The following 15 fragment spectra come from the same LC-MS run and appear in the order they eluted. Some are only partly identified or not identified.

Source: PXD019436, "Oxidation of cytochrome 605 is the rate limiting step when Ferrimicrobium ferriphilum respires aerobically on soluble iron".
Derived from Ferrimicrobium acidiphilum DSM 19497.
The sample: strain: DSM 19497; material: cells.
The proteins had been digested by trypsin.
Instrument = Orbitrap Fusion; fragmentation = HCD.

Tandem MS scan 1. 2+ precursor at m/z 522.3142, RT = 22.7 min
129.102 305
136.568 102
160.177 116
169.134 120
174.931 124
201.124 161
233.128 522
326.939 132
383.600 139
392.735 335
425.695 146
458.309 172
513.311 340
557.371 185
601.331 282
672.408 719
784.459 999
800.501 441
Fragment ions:
- 458.31: y4
- 557.37: y5 +V
- 672.41: y6 +D
- 800.50: y7 +K
- 513.31: p-H2O 2+
Putative peptide: GSVKDVVALR, probability 90%
Calculated mass: 1042.6135 Da; From protein: Threonine--tRNA ligase (thrZ, A0A0D8FXE8); Location: 25-34; Protein's organism: Ferrimicrobium acidiphilum

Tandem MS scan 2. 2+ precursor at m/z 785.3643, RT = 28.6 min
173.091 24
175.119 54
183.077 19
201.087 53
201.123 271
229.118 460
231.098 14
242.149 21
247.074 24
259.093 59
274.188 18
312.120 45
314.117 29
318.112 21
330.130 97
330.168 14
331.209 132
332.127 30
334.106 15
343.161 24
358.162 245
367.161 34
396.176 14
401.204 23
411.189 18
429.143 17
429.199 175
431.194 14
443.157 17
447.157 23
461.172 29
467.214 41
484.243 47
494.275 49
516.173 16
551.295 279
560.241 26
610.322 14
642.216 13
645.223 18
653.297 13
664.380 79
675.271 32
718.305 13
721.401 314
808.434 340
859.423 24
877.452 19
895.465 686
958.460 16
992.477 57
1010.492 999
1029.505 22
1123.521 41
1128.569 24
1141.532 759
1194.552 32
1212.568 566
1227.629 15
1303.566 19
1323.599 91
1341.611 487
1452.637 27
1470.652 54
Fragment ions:
- 175.12: y1 +R
- 274.19: y2 +V
- 331.21: y3 +G
- 494.28: y4 +Y
- 551.30: y5 +G
- 664.38: y6 +L
- 721.40: y7 +G
- 808.43: y8 +S
- 895.47: y9 +S
- 1010.49: y10 +D
- 1141.53: y11 +M
- 1212.57: y12 +A
- 1341.61: y13 +E
- 1470.65: y14 +E
- 229.12: b2 +VE
- 358.16: b3 +E
- 429.20: b4 +A
- 560.24: b5 +M
- 675.27: b6 +D
- 877.45: y9-H2O
- 992.48: y10-H2O
- 1123.52: y11-H2O
- 1194.55: y12-H2O
- 1323.60: y13-H2O
- 1452.64: y14-H2O
- 411.19: b4-H2O
- 201.12: a2
- 330.17: a3
- 401.20: a4
- 173.09: int EA-CO
- 183.08: int EA-H2O
- 201.09: int EA
- 231.10: int EE-CO
- 247.07: int MD
- 259.09: int EE
- 312.12: int EEA-H2O
- 314.12: int EAM-H2O
- 318.11: int AMD
- 330.13: int EEA
- 332.13: int EAM
- 334.11: int MDS
- 447.16: int EAMD
- 461.17: int EEAM
Putative peptide: VEEAMDSSGLGYGVR, probability 99%
Calculated mass: 1568.7141 Da; From protein: Homoserine kinase (thrB1, A0A0D8FVV6); Location: 258-272; Protein's organism: Ferrimicrobium acidiphilum
Probable second peptide in the scan: DAGVVVAVNPTEAGDR (2+), giving b4 343.16, y9 958.46, y10 1029.51, y11 1128.57, y12 1227.63

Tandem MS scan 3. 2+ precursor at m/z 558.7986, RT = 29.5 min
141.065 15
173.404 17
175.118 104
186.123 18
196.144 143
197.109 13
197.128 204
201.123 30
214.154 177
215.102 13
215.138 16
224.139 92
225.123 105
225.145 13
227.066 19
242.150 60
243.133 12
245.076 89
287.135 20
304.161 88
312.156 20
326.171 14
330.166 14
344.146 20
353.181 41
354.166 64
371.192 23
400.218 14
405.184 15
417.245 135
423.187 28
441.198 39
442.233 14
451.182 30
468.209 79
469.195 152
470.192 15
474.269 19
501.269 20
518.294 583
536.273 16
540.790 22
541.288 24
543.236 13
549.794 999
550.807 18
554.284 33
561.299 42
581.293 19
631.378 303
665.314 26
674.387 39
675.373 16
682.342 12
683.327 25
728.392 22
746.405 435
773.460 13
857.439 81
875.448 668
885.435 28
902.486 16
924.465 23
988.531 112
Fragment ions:
- 175.12: y1 +R
- 304.16: y2 +E
- 417.25: y3 +L
- 518.29: y4 +T
- 631.38: y5 +I
- 746.41: y6 +D
- 875.45: y7 +E
- 988.53: y8 +L
- 242.15: b2 +QL
- 371.19: b3 +E
- 287.14: y2-NH3
- 400.22: y3-NH3
- 501.27: y4-NH3
- 728.39: y6-H2O
- 857.44: y7-H2O
- 224.14: b2-H2O
- 225.12: b2-NH3
- 353.18: b3-H2O
- 354.17: b3-NH3
- 468.21: b4-H2O
- 469.20: b4-NH3
- 581.29: b5-H2O
- 682.34: b6-H2O
- 683.33: b6-NH3
- 924.47: b8-H2O
- 214.15: a2
- 549.79: p-H2O 2+
- 197.13: int IT-H2O
- 215.14: int IT
- 227.07: int ED-H2O
- 243.13: int LE
- 245.08: int ED
- 312.16: int DIT-H2O
- 330.17: int DIT
- 225.15: b2-H2O isotope
Putative peptide: QLEDITLER, probability 99%
Calculated mass: 1115.5823 Da; From protein: Argininosuccinate synthase (argG, A0A0D8FSV4); Location: 282-290; Protein's organism: Ferrimicrobium acidiphilum
Probable second peptide in the scan: VDEVLSIEGR (2+), giving b2 215.10, b3 344.15, y4 474.27, y5 561.30, y6 674.39

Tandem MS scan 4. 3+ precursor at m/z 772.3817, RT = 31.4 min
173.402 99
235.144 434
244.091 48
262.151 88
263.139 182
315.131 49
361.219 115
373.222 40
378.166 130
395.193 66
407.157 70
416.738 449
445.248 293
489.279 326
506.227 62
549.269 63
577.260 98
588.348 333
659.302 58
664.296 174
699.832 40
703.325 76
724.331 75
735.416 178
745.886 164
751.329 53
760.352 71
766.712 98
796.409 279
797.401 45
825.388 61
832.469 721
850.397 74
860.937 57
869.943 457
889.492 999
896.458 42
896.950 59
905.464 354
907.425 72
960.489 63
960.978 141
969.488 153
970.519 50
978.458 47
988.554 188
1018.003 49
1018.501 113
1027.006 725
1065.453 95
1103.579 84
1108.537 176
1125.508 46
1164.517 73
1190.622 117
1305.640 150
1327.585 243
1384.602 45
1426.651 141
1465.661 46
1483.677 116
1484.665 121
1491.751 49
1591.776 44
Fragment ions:
- 262.15: y2 +SR
- 361.22: y3 +V
- 489.28: y4 +Q
- 588.35: y5 +V
- 735.42: y6 +F
- 832.47: y7 +P
- 416.74: y7 2+
- 889.49: y8 +G
- 445.25: y8 2+
- 988.55: y9 +V
- 1103.58: y10 +D
- 1190.62: y11 +S
- 1305.64: y12 +D
- 745.89: y14 2+ +GK
- 796.41: y15 2+ +T
- 869.94: y16 2+ +F
- 905.46: y17 2+ +A
- 969.49: y18 2+ +Q
- 1027.01: y19 2+ +D
- 1108.54: y20 2+ +Y
- 263.14: b2 +VY
- 378.17: b3 +D
- 506.23: b4 +Q
- 577.26: b5 +A
- 724.33: b6 +F
- 825.39: b7 +T
- 1327.59: b12
- 664.30: b12 2+
- 1426.65: b13 +V
- 1483.68: b14 +G
- 860.94: y16-H2O 2+
- 896.46: y17-H2O 2+
- 896.95: y17-NH3 2+
- 960.49: y18-H2O 2+
- 960.98: y18-NH3 2+
- 1018.00: y19-H2O 2+
- 1465.66: b14-H2O
- 1018.50: b19-H2O 2+
- 235.14: a2
- 549.27: a5
- 766.71: p-NH3 3+
- 244.09: int DQ
- 315.13: int DQA
- 407.16: int YDQ
Putative peptide: VYDQAFTGKDSDVGPFVQVSR, probability 99%
Calculated mass: 2314.1230 Da; From protein: DUF4331 domain-containing protein (FEAC_10440, A0A0D8FVY5); Location: 249-269; Protein's organism: Ferrimicrobium acidiphilum

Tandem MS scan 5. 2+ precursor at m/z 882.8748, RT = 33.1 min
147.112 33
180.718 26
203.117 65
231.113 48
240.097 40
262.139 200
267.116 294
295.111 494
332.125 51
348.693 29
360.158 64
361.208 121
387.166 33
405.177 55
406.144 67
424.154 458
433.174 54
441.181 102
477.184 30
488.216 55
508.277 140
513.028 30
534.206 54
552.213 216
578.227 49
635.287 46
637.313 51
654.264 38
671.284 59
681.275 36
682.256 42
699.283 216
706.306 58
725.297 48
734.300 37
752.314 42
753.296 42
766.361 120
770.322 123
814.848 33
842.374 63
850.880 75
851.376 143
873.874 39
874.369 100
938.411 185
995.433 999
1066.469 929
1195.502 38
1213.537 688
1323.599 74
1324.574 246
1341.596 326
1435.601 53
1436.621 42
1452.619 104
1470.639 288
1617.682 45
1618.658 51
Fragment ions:
- 147.11: y1 +K
- 262.14: y2 +D
- 361.21: y3 +V
- 508.28: y4 +F
- 637.31: y5 +E
- 766.36: y6 +E
- 938.41: y8 +GD
- 995.43: y9 +G
- 1066.47: y10 +A
- 1213.54: y11 +F
- 1341.60: y12 +Q
- 1470.64: y13 +E
- 295.11: b2 +M[Oxidation]F
- 424.15: b3 +E
- 552.21: b4 +Q
- 699.28: b5 +F
- 770.32: b6 +A
- 1324.57: y12-NH3
- 1452.62: y13-H2O
- 231.11: b2-CH4SO
- 360.16: b3-CH4SO
- 406.14: b3-H2O
- 488.22: b4-CH4SO
- 534.21: b4-H2O
- 635.29: b5-CH4SO
- 681.28: b5-H2O
- 682.26: b5-NH3
- 752.31: b6-H2O
- 753.30: b6-NH3
- 267.12: a2
- 671.28: a5
- 850.88: p-CH4SO 2+
- 873.87: p-H2O 2+
- 874.37: p-NH3 2+
- 387.17: int FEQ-H2O
- 405.18: int FEQ
- 851.38: p-CH4SO 2+ isotope
Putative peptide: M[Oxidation]FEQFAGGDEEFVDK, probability 99%
Calculated mass: 1763.7349 Da; From protein: ATP-binding protein (FEAC_07720, A0A0D8FVM5); Location: 171-185; Protein's organism: Ferrimicrobium acidiphilum

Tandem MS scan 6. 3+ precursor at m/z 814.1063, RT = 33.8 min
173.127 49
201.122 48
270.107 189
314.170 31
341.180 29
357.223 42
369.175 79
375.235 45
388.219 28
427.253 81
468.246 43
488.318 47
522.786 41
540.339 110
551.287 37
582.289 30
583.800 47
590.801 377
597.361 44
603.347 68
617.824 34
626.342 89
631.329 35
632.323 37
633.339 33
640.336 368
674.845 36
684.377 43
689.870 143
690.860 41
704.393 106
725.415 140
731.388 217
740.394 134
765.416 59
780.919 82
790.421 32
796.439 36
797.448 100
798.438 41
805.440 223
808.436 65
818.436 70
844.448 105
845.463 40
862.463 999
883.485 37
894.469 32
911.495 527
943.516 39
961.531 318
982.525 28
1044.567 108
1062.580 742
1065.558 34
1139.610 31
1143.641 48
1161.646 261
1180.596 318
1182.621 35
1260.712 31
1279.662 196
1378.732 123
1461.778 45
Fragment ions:
- 375.24: y3 +TVR
- 488.32: y4 +L
- 603.35: y5 +D
- 704.39: y6 +T
- 805.44: y7 +T
- 862.46: y8 +G
- 961.53: y9 +V
- 1062.58: y10 +T
- 1161.65: y11 +V
- 1260.71: y12 +V
- 765.42: y15 2+ +PGD
- 201.12: b2 +IS
- 357.22: b3 +R
- 797.45: b7
- 911.50: b8 +N
- 1180.60: b11 +PGD
- 590.80: b11 2+
- 1279.66: b12 +V
- 640.34: b12 2+
- 1378.73: b13 +V
- 689.87: b13 2+
- 740.39: b14 2+ +T
- 818.44: b16 2+ +VG
- 844.45: y8-H2O
- 943.52: y9-H2O
- 1044.57: y10-H2O
- 522.79: y10-H2O 2+
- 1143.64: y11-H2O
- 894.47: b8-NH3
- 582.29: b11-NH3 2+
- 631.33: b12-H2O 2+
- 1461.78: b14-H2O
- 731.39: b14-H2O 2+
- 780.92: b15-H2O 2+
- 173.13: a2
- 808.44: p-NH3 3+
- 270.11: int PGD
- 314.17: int DVV
- 369.18: int PGDV
- 468.25: int PGDVV
Putative peptide: ISRPTELNPGDVVTVGTTDLTVR, probability 99%
Calculated mass: 2439.2969 Da; From protein: Oxoglutarate dehydrogenase inhibitor (odhI, A0A0D8FTU9); Location: 195-217; Protein's organism: Ferrimicrobium acidiphilum

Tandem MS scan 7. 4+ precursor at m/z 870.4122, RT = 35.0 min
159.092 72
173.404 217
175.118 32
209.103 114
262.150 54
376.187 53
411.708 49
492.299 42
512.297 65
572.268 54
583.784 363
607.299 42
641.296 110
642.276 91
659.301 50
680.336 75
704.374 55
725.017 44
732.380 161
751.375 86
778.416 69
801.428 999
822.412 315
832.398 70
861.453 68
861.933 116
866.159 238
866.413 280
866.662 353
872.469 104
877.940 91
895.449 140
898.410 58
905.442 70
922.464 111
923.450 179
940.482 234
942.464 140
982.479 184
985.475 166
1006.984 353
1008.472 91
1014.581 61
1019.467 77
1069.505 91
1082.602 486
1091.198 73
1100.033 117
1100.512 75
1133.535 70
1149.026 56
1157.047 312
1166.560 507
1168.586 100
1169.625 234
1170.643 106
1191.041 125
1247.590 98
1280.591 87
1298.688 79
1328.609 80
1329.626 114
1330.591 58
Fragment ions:
- 175.12: y1 +R
- 262.15: y2 +S
- 512.30: y4 +HL
- 732.38: y6 +GY
- 895.45: y7 +Y
- 982.48: y8 +S
- 1069.51: y9 +S
- 1166.56: y10 +P
- 583.78: y10 2+
- 1280.59: y11 +N
- 898.41: y15 2+
- 1019.47: y17 2+ +NK
- 1133.54: y19 2+ +DI
- 1191.04: y20 2+ +D
- 1247.59: y21 2+ +L
- 209.10: b2 +HA
- 680.34: b6
- 751.38: b7 +A
- 376.19: b7 2+
- 822.41: b8 +A
- 411.71: b8 2+
- 985.48: b9 +Y
- 607.30: b11 2+ +LD
- 1328.61: b12 +D
- 877.94: b16 2+
- 942.46: b17 2+ +E
- 1006.98: b18 2+ +E
- 1100.03: b19 2+ +W
- 1157.05: b20 2+ +N
- 866.16: p-NH3 4+
- 159.09: immonium W
- 866.41: p-NH3 4+ isotope
- 866.66: p-NH3 4+ 2nd isotope
Putative peptide: HALTQEAAYLDDINKAEEWNPSSYGYHLSR, probability 99%
Calculated mass: 3477.6226 Da; From protein: L-2,4-diaminobutyrate decarboxylase (ddc, A0A0D8FQK6); Location: 309-338; Protein's organism: Ferrimicrobium acidiphilum
Probable second peptide in the scan: LNTNESPLAPPDGFLR (2+), giving b5 572.27, b6 659.30, y6 704.37, y7 801.43, y8 872.47, y10 1082.60, y11 1169.63

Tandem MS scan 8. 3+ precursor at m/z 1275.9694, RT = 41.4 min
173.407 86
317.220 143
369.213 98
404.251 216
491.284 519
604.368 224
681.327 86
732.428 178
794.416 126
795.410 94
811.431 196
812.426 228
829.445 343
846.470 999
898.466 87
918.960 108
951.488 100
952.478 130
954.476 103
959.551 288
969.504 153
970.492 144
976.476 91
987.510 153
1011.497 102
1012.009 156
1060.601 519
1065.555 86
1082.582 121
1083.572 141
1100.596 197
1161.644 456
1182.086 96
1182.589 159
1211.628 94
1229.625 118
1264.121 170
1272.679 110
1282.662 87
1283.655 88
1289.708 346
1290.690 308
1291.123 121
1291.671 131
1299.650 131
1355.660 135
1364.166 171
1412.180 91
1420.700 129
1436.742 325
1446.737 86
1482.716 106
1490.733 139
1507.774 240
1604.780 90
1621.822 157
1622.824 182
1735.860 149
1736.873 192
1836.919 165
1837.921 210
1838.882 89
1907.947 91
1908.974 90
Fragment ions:
- 317.22: y3 +GLK
- 404.25: y4 +S
- 491.28: y5 +S
- 604.37: y6 +L
- 732.43: y7 +Q
- 846.47: y8 +N
- 959.55: y9 +I
- 1060.60: y10 +T
- 1161.64: y11 +T
- 1289.71: y12 +Q
- 1436.74: y13 +M[Oxidation]
- 1507.77: y14 +A
- 1621.82: y15 +N
- 1735.86: y16 +N
- 1836.92: y17 +T
- 918.96: y17 2+
- 1907.95: y18 +A
- 954.48: y18 2+
- 1011.50: y19 2+ +N
- 1182.09: y22 2+ +NNL
- 829.45: b8
- 987.51: b10 +SA
- 1100.60: b11 +I
- 1229.63: b12 +E
- 1272.68: y12-NH3
- 1604.78: y15-NH3
- 369.21: b4-H2O
- 811.43: b8-H2O
- 812.43: b8-NH3
- 898.47: b9-H2O
- 969.50: b10-H2O
- 970.49: b10-NH3
- 1082.58: b11-H2O
- 1083.57: b11-NH3
- 1211.63: b12-H2O
- 1282.66: b13-H2O
- 1283.66: b13-NH3
- 1182.59: y22 2+ isotope
- 1622.82: y15 isotope
- 1736.87: y16 isotope
- 1837.92: y17 isotope
Putative peptide: SLSVNTNISAIEAYNNLNATNNAM[Oxidation]QTTINQLSSGLK, probability 99%
Calculated mass: 3824.8851 Da; From protein: Flagellin (hag, A0A0D8FYD3); Location: 2-37; Protein's organism: Ferrimicrobium acidiphilum

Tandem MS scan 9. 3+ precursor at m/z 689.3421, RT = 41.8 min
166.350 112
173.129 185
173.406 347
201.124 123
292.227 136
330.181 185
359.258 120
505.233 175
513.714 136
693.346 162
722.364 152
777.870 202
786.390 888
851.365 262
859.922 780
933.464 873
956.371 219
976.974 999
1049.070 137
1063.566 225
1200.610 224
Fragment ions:
- 722.36: y6
- 1063.57: y9 +NNL
- 1200.61: y10 +H
- 693.35: y12 2+ +NA
- 786.39: y13 2+ +W
- 859.92: y14 2+ +F
- 933.46: y15 2+ +F
- 976.97: y16 2+ +S
- 201.12: b2 +LS
- 777.87: y13-NH3 2+
- 330.18: b3-H2O
- 173.13: a2
- 505.23: int FEEV
Putative peptide: LSFFWNAHNNLFEEVAK, probability 90%
Calculated mass: 2065.0058 Da; From protein: Methylmalonyl-CoA mutase (scpA1, A0A0D8FXW3); Location: 251-267; Protein's organism: Ferrimicrobium acidiphilum

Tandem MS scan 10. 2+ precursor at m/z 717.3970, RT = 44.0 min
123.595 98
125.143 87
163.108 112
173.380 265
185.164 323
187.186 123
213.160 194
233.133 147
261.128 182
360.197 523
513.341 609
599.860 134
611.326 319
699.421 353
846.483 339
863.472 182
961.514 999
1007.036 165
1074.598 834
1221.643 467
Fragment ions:
- 513.34: y5
- 699.42: y6 +W
- 846.48: y7 +F
- 961.51: y8 +D
- 1074.60: y9 +I
- 1221.64: y10 +M[Oxidation]
- 611.33: y10 2+
- 213.16: b2 +VI
- 360.20: b3 +M[Oxidation]
- 185.16: a2
- 233.13: int IM[Oxidation]-CO
- 261.13: int IM[Oxidation]
Putative peptide: VIM[Oxidation]IDFWPGVIK, probability 99%
Calculated mass: 1432.7788 Da; From protein: Succinate dehydrogenase cytochrome b556 large membrane subunit (FEAC_26460, A0A0D8FQS3); Location: 80-91; Protein's organism: Ferrimicrobium acidiphilum

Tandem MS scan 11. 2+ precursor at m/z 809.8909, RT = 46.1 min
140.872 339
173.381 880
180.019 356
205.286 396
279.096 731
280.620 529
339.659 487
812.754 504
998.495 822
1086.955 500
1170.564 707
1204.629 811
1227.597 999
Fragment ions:
- 998.50: y8
- 1170.56: y10 +AT
- 1227.60: y11 +G
- 279.10: b2 +DY
Putative peptide: DYLGATFDYAVIDR, probability 90%
Calculated mass: 1617.7675 Da; From protein: Putative dihydroneopterin aldolase (folB, A0A0D8FUL9); Location: 45-58; Protein's organism: Ferrimicrobium acidiphilum

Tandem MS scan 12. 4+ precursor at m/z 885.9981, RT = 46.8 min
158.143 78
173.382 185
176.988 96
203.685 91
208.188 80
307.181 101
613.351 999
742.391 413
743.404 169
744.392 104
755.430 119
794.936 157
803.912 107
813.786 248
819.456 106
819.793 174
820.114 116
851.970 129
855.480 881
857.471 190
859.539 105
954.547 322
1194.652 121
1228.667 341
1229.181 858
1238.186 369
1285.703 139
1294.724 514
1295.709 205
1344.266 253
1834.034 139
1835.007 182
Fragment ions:
- 613.35: y5
- 307.18: y5 2+
- 742.39: y6 +E
- 855.48: y7 +I
- 954.55: y8 +V
- 744.39: b14-H2O 2+
- 794.94: b15-H2O 2+
- 851.97: b16-NH3 2+
- 1228.67: b23-H2O 2+
- 1229.18: b23-NH3 2+
- 1285.70: b24-NH3 2+
Putative peptide: VLISTQHQAGIDLETLLKPDLTSIVIEPMLPR, probability 60% or something unlisted, probability 40%

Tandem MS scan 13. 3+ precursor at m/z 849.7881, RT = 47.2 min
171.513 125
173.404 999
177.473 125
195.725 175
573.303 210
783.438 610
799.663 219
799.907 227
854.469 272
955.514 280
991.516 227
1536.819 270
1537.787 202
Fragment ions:
- 573.30: y5
- 783.44: y7 +PI
- 854.47: y8 +A
- 955.51: y9 +T
Putative peptide: FVSFAVVGSDPILM[Oxidation]LTAPIPATER, probability 60% or something unlisted, probability 40%

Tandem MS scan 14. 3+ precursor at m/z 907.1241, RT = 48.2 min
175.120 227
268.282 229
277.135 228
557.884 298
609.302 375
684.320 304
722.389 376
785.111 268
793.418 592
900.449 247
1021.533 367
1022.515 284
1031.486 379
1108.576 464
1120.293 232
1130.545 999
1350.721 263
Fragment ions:
- 175.12: y1 +R
- 609.30: y5
- 722.39: y6 +I
- 793.42: y7 +A
- 1021.53: y9 +DL
- 1108.58: y10 +S
- 1350.72: y12 +EL
- 1031.49: b10
- 1130.55: b11 +V
- 900.45: y17-H2O 2+
Putative peptide: NGVGQVFAEEVPAAELSDLAITEFGR, probability 90%
Calculated mass: 2718.3501 Da; From protein: Dimethyl sulfoxide reductase DmsA (dmsA, A0A0D8FXE4); Location: 637-662; Protein's organism: Ferrimicrobium acidiphilum

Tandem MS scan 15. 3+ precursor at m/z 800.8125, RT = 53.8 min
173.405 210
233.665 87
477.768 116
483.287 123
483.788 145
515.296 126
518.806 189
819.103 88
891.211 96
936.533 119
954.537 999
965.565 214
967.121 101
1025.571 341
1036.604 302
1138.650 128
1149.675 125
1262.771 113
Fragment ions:
- 515.30: y5
- 954.54: y10
- 477.77: y10 2+
- 1025.57: y11 +A
- 1138.65: y12 +I
- 1262.77: b13
- 936.53: y10-H2O
Putative peptide: LLPGVTLADVVLAIAPTAAVSGVPR, probability 60% or something unlisted, probability 40%